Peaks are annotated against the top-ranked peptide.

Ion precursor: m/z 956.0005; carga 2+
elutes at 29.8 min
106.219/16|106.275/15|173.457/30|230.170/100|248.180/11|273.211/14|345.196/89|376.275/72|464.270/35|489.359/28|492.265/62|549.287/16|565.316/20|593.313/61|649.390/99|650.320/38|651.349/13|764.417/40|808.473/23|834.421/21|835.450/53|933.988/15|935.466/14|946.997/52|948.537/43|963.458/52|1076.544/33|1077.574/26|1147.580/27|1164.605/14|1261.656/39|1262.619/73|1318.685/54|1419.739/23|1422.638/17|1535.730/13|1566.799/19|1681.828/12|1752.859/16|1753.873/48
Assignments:
  376.275 y1
  489.359 y2
  649.390 y3
  764.417 y4
  835.450 y5
  948.537 y6
  1077.574 y7
  1164.605 y8
  1261.656 y9
  1318.685 y10
  1419.739 y11
  1566.799 y12
  345.196 b1
  492.265 b2
  593.313 b3
  834.421 b6
  963.458 b7
  1076.544 b8
  1147.580 b9
  1262.619 b10
  1422.638 b11
  1535.730 b12
  464.270 a2
  565.316 a3
  935.466 a7
  946.997 prec-H2O^2
  230.170 intact tag
Proposed sequence: [TMT6plex]-DFTGPSELADC[Carbamidomethyl]LK[TMT6plex]
How sure: very high, 99%
Modifications: a TMT 6/10/11-plex tag on the N-terminus, carbamidomethylation on C11 and a TMT 6/10/11-plex tag on K13 | Elemental formula: C78[13C]8H137N17[15N]2O27S | Precursor error: +0.2 ppm | Intensity explained: 82% | Bond coverage: 12 of 12 | Precursor neutral mass: 1909.986 Da | Stretches of unproven order: none

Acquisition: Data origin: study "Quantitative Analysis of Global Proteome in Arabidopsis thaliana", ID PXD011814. Organism of origin: Arabidopsis thaliana. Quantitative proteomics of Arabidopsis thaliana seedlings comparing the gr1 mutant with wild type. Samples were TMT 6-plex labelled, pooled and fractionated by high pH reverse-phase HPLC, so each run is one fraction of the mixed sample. Liquid nitrogen grinding, urea lysis, TCA precipitation, trypsin digestion, TMT 6-plex labelling, high pH RP-HPLC into 18 fractions, nanoLC-MS/MS on Q Exactive with EASY-nLC 1000. The sample: material: seedling. enzyme=trypsin. The instrument was Q Exactive, and the fragmentation method was HCD.